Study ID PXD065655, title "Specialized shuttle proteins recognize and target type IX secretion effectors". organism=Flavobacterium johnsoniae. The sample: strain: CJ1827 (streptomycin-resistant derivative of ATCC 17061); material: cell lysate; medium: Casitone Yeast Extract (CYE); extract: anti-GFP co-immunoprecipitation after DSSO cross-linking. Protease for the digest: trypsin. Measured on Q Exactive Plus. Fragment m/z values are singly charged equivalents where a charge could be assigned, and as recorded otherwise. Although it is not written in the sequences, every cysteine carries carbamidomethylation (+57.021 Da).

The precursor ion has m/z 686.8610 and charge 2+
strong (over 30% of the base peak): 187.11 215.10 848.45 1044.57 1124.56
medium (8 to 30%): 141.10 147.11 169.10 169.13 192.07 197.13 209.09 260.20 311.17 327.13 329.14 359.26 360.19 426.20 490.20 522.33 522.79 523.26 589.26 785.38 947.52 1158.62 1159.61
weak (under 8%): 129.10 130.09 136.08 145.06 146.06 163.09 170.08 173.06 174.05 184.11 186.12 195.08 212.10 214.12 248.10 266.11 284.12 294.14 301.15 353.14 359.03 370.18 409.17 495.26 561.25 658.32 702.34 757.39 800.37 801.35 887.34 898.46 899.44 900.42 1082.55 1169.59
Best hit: N[+0.9840]VNPVYYYVIK - highly likely, 95%
PTMs: deamidation on N1
Monoisotopic mass: 1371.7075 Da
Precursor error: -0.0 ppm
Matched intensity: 72%
Bonds covered: 8 of 10
Protein's organism: Flavobacterium johnsoniae
Observed mass: 1371.707 Da
Order not fixed by the main ion series: N1-V2
Identified fragments: y1+ at 147.11, y2+ at 260.20, y3+ at 359.26, y4+ at 522.33, y6+ at 848.45, y7+ at 947.52, y8+ at 1044.57, y8++ at 522.79, y9+ at 1158.62, b2+ at 215.10, b3+ at 329.14, b4+ at 426.20, y1-H2O+ at 129.10, y1-NH3+ at 130.09, b4-NH3+ at 409.17, a2+ at 187.11, a3+ at 301.15, int PV-CO at 169.13, int NP-CO at 184.11, int VN-CO at 186.12, int PV at 197.13, int NP at 212.10, int VN at 214.12, int VNP at 311.17, int YY at 327.13, int PVY at 360.19, int YYY at 490.20, int VYYY at 589.26, int PVYYYV at 785.38, imm(Y) at 136.08, y9+ 13C at 1159.61